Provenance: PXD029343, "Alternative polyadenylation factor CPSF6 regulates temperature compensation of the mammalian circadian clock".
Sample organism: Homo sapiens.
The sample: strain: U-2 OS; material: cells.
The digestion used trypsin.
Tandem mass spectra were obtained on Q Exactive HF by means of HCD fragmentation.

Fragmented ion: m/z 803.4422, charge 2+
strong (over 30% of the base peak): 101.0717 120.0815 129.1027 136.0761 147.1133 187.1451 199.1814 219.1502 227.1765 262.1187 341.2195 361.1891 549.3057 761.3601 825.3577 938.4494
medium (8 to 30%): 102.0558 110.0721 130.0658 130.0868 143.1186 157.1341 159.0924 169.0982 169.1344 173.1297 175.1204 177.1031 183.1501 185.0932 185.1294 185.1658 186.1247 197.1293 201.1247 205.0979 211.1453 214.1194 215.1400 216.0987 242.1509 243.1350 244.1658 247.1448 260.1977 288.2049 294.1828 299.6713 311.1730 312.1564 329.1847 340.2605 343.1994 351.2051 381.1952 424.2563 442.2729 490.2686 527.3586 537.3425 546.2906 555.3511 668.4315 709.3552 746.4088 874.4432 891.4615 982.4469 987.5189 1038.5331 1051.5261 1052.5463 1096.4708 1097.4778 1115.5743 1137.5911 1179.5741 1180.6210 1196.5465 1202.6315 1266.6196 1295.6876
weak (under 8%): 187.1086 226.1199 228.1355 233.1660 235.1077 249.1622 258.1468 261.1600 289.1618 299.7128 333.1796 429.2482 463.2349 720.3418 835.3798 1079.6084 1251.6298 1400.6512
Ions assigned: 175.1204 (y(1) +R); 289.1618 (y(2) +N); 825.3577 (y(6)); 938.4494 (y(7) +L); 1051.5261 (y(8) +L); 1179.5741 (y(9) +Q); 1266.6196 (y(10) +S); 227.1765 (b(2) +LL); 340.2605 (b(3) +L); 555.3511 (b(5) +SQ); 668.4315 (b(6) +L); 761.3601 (y(6)-CH4SO); 874.4432 (y(7)-CH4SO); 537.3425 (b(5)-H2O); 199.1814 (a(2)); 527.3586 (a(5)); 311.1730 (internal LSQ-H2O); 329.1847 (internal LSQ); 101.0717 (immonium Q); 102.0558 (immonium E); 136.0761 (immonium Y)
Best candidate: LLLSQLLPYM(+15.99)ENR, probability 98%
Molecular formula: C72H120N18O21S
Error: +6.4 ppm
Explained intensity: 30%
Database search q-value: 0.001
Observed mass: 1604.870 Da
Cleavage: one end was not made by the enzyme
Stretches of unproven order: P8-E11